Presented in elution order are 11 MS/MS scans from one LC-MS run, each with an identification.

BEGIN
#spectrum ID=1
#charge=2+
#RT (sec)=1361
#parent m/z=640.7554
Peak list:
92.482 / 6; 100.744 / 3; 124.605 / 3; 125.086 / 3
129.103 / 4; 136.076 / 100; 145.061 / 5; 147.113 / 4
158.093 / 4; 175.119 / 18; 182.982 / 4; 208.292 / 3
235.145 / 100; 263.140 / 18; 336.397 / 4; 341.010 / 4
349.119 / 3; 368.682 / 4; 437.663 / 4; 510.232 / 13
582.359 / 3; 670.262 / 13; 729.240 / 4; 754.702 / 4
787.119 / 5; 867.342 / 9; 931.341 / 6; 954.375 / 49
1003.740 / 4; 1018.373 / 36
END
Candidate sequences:
1) YVSGGM[Oxidation]C[Carbamidomethyl]GYDR 99%
Peaks accounted for:
* 136.076 = imm Y
* 145.061 = int. SG
* 158.093 = y1-17
* 175.119 = y1
* 235.145 = a2
* 263.140 = b2
* 349.119 = int. SGGM[Oxidation]
* 437.663 = y7^2
* 510.232 = y4
* 670.262 = y5
* 867.342 = y8-64
* 931.341 = y8
* 954.375 = y9-64
* 1018.373 = y9

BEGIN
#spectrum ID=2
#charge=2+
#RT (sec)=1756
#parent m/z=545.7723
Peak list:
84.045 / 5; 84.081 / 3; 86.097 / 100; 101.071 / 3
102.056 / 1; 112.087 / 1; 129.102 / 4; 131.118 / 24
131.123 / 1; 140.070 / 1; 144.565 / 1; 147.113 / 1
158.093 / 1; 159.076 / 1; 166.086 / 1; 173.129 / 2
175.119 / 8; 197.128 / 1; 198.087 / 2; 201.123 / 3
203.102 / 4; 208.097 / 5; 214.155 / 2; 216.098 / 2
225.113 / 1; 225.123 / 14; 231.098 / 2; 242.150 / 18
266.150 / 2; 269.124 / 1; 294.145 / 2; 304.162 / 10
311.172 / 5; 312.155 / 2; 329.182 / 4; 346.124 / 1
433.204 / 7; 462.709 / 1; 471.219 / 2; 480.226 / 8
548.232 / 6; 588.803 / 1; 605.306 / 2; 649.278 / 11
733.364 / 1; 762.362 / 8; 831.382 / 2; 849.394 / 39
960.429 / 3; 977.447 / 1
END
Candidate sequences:
1) IQSLTDEER 99%
Peaks accounted for:
* 84.045 = imm E-18
* 86.097 = imm L/I
* 101.071 = imm Q
* 102.056 = imm E
* 112.087 = imm R-17
* 158.093 = y1-17
* 173.129 = int. SL-28
* 175.119 = y1
* 198.087 = int. QS-18
* 201.123 = int. SL
* 214.155 = a2
* 216.098 = int. QS
* 225.123 = b2-17
* 242.150 = b2
* 304.162 = y2
* 311.172 = b3-18
* 312.155 = b3-17
* 329.182 = b3
* 346.124 = int. TDE
* 433.204 = y3
* 480.226 = y8-18^2
* 548.232 = y4
* 649.278 = y5
* 762.362 = y6
* 831.382 = y7-18
* 849.394 = y7
* 960.429 = y8-17
* 977.447 = y8

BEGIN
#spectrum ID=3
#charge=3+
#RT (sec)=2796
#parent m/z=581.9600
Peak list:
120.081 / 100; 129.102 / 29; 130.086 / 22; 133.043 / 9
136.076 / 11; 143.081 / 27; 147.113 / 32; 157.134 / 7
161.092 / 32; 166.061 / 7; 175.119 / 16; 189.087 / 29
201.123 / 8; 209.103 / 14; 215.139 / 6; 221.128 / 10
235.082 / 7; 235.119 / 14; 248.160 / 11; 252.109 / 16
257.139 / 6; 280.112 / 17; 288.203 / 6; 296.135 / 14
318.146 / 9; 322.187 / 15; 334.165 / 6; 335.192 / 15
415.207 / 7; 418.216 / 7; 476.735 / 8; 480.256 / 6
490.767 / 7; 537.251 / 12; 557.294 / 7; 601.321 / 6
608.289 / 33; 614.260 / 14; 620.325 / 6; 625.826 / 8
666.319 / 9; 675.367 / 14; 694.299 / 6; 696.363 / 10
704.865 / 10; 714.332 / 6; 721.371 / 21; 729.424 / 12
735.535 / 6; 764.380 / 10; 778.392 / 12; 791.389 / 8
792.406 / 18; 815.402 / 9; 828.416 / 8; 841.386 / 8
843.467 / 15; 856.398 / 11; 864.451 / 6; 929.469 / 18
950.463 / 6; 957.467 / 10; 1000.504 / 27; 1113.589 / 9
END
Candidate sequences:
1) STFSAHLAHALASDSTK 99%
Peaks accounted for:
* 120.081 = imm F
* 129.102 = y1-18
* 130.086 = y1-17
* 147.113 = y1
* 161.092 = a2
* 189.087 = b2
* 209.103 = int. AH
* 248.160 = y2
* 296.135 = y6-17^2
* 318.146 = b3-18
* 322.187 = int. AHL
* 335.192 = y3
* 476.735 = b9^2
* 537.251 = y5
* 557.294 = y11^2
* 608.289 = y6
* 625.826 = y12^2
* 704.865 = y14^2
* 721.371 = y7
* 778.392 = y15^2
* 792.406 = y8
* 815.402 = b8
* 929.469 = y9
* 1000.504 = y10
* 1113.589 = y11

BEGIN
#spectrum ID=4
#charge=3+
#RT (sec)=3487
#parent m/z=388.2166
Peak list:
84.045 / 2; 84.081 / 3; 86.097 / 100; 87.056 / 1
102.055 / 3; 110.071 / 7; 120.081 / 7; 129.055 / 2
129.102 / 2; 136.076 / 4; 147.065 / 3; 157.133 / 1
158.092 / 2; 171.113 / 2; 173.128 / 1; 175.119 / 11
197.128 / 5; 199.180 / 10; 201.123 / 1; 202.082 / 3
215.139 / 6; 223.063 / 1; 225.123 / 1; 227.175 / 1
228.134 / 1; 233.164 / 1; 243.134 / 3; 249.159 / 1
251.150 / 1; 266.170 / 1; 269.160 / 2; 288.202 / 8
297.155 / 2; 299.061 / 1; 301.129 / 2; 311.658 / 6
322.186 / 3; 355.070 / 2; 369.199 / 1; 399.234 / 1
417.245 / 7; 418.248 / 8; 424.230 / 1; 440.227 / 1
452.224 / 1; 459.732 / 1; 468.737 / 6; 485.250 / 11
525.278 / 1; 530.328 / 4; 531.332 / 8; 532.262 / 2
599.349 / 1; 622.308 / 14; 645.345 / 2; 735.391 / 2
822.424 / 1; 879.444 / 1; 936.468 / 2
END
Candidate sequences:
1) ILGGSIHYFR 99%
Peaks accounted for:
* 86.097 = imm L/I
* 110.071 = imm H
* 120.081 = imm F
* 136.076 = imm Y
* 158.092 = y1-17
* 171.113 = int. LG
* 173.128 = int. SI-28
* 175.119 = y1
* 199.180 = a2
* 201.123 = int. SI
* 202.082 = int. GGS
* 227.175 = b2
* 228.134 = int. LGG
* 251.150 = int. IH
* 301.129 = int. HY
* 311.658 = y4^2
* 322.186 = y2
* 440.227 = y7^2
* 459.732 = y8-18^2
* 468.737 = y8^2
* 485.250 = y3
* 525.278 = y9^2
* 622.308 = y4
* 735.391 = y5
* 822.424 = y6
* 879.444 = y7
* 936.468 = y8

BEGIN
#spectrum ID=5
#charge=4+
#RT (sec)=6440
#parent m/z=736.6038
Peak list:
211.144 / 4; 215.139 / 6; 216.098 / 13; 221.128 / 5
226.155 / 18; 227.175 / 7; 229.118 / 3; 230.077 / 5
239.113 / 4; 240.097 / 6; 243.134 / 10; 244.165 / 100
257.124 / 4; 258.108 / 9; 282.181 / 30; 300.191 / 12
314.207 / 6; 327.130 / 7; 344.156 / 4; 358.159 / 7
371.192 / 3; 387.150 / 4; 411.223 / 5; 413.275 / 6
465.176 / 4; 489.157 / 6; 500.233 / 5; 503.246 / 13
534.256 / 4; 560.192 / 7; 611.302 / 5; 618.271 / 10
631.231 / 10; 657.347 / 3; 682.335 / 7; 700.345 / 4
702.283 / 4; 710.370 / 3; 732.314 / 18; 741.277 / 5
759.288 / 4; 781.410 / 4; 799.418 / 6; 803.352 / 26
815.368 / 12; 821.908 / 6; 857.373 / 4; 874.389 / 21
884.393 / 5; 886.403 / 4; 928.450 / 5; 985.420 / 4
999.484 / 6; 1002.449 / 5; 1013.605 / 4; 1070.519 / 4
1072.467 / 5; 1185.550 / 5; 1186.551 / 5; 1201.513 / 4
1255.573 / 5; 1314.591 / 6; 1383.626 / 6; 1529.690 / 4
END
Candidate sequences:
1) VSILEDAALDSFHSQISQQAANDSGDPK 90%
Peaks accounted for:
* 215.139 = int. LE-28
* 216.098 = int. SQ
* 226.155 = y2-18
* 227.175 = int. IL
* 229.118 = int. LD
* 230.077 = int. ND
* 243.134 = int. LE
* 244.165 = y2
* 257.124 = int. QQ
* 258.108 = int. DAA
* 282.181 = b3-18
* 300.191 = b3
* 314.207 = int. SIL
* 344.156 = int. SQQ
* 358.159 = int. LED
* 371.192 = int. DAAL
* 387.150 = int. EDAA
* 413.275 = b4
* 503.246 = y5
* 618.271 = y6
* 657.347 = b6
* 710.370 = b7-18
* 732.314 = y7
* 781.410 = b8-18
* 799.418 = b8
* 803.352 = y8
* 874.389 = y9
* 985.420 = y10-17
* 1002.449 = y10

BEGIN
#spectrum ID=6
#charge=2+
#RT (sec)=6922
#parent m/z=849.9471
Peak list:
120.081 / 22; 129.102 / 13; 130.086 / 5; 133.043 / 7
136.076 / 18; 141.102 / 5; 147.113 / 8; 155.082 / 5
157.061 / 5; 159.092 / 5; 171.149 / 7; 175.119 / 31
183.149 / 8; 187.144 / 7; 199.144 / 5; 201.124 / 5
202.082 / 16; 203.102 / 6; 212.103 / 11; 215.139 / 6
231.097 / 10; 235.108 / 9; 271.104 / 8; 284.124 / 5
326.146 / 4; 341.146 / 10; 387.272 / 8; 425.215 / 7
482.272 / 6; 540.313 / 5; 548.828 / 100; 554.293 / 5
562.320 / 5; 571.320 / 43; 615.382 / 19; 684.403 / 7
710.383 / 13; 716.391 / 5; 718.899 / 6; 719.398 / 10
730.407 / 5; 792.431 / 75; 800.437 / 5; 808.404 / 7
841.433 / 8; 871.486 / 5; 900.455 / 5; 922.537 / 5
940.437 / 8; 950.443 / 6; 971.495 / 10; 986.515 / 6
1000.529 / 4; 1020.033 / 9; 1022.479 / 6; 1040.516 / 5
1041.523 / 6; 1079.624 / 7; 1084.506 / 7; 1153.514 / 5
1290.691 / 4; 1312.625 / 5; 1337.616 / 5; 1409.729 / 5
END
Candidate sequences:
1) DFPGADPLRDVEVLR 99%
Peaks accounted for:
* 120.081 = imm F
* 155.082 = int. PG
* 175.119 = y1
* 235.108 = a2
* 284.124 = int. ADP
* 341.146 = int. PGAD
* 387.272 = y3
* 482.272 = int. DPLR
* 540.313 = y9-17^2
* 548.828 = y9^2
* 615.382 = y5
* 710.383 = y13-17^2
* 718.899 = y13^2
* 730.407 = y6
* 792.431 = y14^2
* 841.433 = precursor-17^2
* 1079.624 = y9-17
* 1084.506 = b10
* 1312.625 = b12

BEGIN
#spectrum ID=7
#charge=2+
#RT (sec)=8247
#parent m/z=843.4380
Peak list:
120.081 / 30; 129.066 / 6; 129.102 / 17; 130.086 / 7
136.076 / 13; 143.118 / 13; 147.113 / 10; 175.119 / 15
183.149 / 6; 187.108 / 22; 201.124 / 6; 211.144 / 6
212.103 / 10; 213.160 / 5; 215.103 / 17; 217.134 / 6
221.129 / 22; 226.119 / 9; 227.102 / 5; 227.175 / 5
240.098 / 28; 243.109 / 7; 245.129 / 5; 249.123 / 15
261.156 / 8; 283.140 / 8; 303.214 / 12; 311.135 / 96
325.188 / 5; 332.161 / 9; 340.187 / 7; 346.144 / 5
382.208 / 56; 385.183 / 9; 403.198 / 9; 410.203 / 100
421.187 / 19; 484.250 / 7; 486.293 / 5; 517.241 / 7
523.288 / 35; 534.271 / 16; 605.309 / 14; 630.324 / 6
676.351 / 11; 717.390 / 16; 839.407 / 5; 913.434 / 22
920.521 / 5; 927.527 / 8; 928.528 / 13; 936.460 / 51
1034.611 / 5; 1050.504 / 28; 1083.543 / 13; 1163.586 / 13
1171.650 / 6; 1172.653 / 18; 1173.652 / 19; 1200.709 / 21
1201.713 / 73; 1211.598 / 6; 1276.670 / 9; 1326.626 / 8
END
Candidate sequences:
1) [Gln->pyro-Glu]-QQAVLLNPYAALC[Carbamidomethyl]NK 99%
Peaks accounted for:
* 129.102 = y1-18
* 130.086 = y1-17
* 136.076 = imm Y
* 147.113 = y1
* 212.103 = a2
* 213.160 = int. VL
* 227.175 = int. LL
* 240.098 = b2
* 261.156 = y2
* 283.140 = a3
* 311.135 = b3
* 325.188 = int. LNP
* 332.161 = int. PYA
* 382.208 = a4
* 403.198 = int. PYAA
* 410.203 = b4
* 421.187 = y3
* 517.241 = y4-17
* 523.288 = b5
* 534.271 = y4
* 605.309 = y5
* 630.324 = y11-17^2
* 676.351 = y6
* 839.407 = y7
* 936.460 = y8
* 1050.504 = y9
* 1163.586 = y10
* 1276.670 = y11

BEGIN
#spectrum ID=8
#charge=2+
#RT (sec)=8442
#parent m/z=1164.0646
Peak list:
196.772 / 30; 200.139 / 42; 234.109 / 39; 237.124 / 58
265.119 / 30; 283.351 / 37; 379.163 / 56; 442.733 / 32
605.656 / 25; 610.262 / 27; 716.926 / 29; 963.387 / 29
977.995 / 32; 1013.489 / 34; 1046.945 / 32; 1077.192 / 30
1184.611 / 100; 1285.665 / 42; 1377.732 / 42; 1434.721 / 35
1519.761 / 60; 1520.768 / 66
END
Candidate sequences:
1) TYNINAMSFTPEELAQELQK 90%
Peaks accounted for:
* 237.124 = a2
* 265.119 = b2
* 379.163 = b3
* 1184.611 = y10
* 1285.665 = y11
* 1519.761 = y13
* 1520.768 = y13+i

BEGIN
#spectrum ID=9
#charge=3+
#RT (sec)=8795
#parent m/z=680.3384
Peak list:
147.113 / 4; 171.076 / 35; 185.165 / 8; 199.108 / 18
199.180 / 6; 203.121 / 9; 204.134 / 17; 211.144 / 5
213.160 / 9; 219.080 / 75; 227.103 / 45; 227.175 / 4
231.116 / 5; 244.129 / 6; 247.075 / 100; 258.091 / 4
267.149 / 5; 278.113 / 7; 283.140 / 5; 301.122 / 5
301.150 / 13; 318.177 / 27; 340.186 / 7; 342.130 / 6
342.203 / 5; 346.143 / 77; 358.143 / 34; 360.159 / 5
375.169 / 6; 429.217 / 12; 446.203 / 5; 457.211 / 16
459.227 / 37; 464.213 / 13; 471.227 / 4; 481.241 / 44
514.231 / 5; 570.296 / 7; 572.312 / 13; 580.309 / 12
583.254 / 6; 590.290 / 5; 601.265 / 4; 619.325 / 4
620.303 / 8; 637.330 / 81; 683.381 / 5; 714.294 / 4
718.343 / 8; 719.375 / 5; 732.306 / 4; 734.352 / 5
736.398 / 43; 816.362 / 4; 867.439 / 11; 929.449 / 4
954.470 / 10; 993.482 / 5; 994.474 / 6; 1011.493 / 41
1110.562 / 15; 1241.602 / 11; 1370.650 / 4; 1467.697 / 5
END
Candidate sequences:
1) DMVILPEMVGSMVGVYNGK 99%
Peaks accounted for:
* 147.113 = y1
* 185.165 = int. VI-28
* 199.108 = int. PE-28
* 199.180 = int. IL-28
* 203.121 = int. MV-28
* 204.134 = y2
* 211.144 = int. LP
* 213.160 = int. VI
* 219.080 = a2
* 227.103 = int. PE
* 227.175 = int. IL
* 231.116 = int. MV
* 244.129 = int. VGS
* 247.075 = b2
* 278.113 = int. YN
* 301.150 = y3-17
* 318.177 = y3
* 340.186 = int. LPE
* 346.143 = b3
* 358.143 = int. PEM
* 360.159 = int. EMV
* 375.169 = int. MVGS
* 457.211 = int. PEMV
* 459.227 = b4
* 464.213 = y4-17
* 471.227 = int. LPEM
* 481.241 = y4
* 514.231 = int. PEMVG
* 572.312 = b5
* 580.309 = y5
* 601.265 = int. PEMVGS
* 620.303 = y6-17
* 637.330 = y6
* 719.375 = y7-17
* 734.352 = y14^2
* 736.398 = y7
* 867.439 = y8
* 929.449 = b8
* 954.470 = y9
* 993.482 = y10-18
* 994.474 = y10-17
* 1011.493 = y10
* 1110.562 = y11
* 1241.602 = y12
* 1370.650 = y13
* 1467.697 = y14

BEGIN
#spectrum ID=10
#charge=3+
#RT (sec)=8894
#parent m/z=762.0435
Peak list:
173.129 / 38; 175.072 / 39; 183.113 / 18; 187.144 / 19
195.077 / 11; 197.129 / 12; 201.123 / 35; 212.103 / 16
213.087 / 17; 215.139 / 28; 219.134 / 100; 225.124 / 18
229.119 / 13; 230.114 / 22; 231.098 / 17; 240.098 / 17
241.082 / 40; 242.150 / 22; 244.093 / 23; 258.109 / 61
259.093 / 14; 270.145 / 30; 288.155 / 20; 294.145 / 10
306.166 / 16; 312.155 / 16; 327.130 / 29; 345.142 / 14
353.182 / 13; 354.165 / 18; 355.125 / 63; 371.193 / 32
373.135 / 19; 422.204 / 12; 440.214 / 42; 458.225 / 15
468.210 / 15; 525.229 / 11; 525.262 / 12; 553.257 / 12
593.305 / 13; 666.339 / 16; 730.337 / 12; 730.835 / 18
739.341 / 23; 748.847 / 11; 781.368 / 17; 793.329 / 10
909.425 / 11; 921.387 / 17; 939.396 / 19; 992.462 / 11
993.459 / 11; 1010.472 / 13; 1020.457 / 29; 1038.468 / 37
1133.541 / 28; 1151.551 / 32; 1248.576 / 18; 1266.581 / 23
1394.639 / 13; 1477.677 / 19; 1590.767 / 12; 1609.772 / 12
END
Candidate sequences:
1) EENLGMHQVLDQTLQELSSL 90%
Peaks accounted for:
* 175.072 = int. SS
* 187.144 = int. TL-28
* 197.129 = int. TL-18
* 201.123 = y2-18
* 212.103 = int. QT-18
* 215.139 = int. TL
* 219.134 = y2
* 229.119 = int. LD
* 230.114 = int. QT
* 231.098 = a2
* 240.098 = int. QE-18
* 241.082 = b2-18
* 242.150 = int. LQ
* 244.093 = int. EN
* 258.109 = int. QE
* 259.093 = b2
* 288.155 = y3-18
* 306.166 = y3
* 345.142 = a3
* 353.182 = int. LQE-18
* 355.125 = b3-18
* 371.193 = int. LQE
* 373.135 = b3
* 458.225 = int. LDQT
* 468.210 = b4-18
* 525.229 = b5-18
* 739.341 = b13-18^2
* 793.329 = b7-18
* 921.387 = b8-18
* 939.396 = b8
* 1010.472 = a9
* 1020.457 = b9-18
* 1038.468 = b9
* 1133.541 = b10-18
* 1151.551 = b10
* 1248.576 = b11-18
* 1266.581 = b11
* 1394.639 = b12
* 1477.677 = b13-18
* 1590.767 = b14-18

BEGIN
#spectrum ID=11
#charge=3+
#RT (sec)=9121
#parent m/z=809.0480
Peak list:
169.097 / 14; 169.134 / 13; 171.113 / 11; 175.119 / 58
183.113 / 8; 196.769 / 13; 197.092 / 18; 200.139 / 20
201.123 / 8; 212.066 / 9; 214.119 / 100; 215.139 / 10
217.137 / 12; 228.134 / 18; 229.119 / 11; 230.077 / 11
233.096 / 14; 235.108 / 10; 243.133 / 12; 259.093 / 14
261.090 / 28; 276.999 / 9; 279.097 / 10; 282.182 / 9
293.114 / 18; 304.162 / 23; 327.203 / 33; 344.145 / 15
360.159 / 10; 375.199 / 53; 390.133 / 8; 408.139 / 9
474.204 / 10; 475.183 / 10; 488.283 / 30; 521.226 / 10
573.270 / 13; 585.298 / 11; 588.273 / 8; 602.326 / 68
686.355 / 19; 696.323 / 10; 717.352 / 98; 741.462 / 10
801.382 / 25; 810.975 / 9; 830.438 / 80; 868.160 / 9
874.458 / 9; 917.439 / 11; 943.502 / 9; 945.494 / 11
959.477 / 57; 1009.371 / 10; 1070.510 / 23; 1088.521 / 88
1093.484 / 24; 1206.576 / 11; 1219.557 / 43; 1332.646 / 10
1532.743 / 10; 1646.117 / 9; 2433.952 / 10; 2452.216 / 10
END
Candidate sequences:
1) VNIMDLDYELMEELDNIAER 99%
Peaks accounted for:
* 175.119 = y1
* 197.092 = b2-17
* 200.139 = int. NI-28
* 201.123 = int. DL-28
* 214.119 = b2
* 215.139 = int. EL-28
* 228.134 = int. NI
* 229.119 = int. DL
* 230.077 = int. DN
* 233.096 = int. ME-28
* 243.133 = int. EL
* 259.093 = int. EE
* 261.090 = int. ME
* 279.097 = int. DY
* 293.114 = int. YE
* 304.162 = y2
* 327.203 = b3
* 344.145 = int. DLD
* 360.159 = int. IMD
* 375.199 = y3
* 390.133 = int. MEE
* 408.139 = int. DYE
* 474.204 = int. NIMD
* 475.183 = int. MDLD
* 488.283 = y4
* 521.226 = int. LDYE
* 573.270 = b5
* 585.298 = y5-17
* 602.326 = y5
* 686.355 = b6
* 717.352 = y6
* 801.382 = b7
* 830.438 = y7
* 959.477 = y8
* 1070.510 = y9-18
* 1088.521 = y9
* 1093.484 = b9
* 1206.576 = b10
* 1219.557 = y10
* 1332.646 = y11

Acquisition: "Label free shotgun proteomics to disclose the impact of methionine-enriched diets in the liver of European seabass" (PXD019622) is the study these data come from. The sample was prepared from Dicentrarchus labrax. Sample conditions: material: liver; time: 85 days of feeding. Peptides were produced with trypsin as the protease. Mass spectrometer: Q Exactive.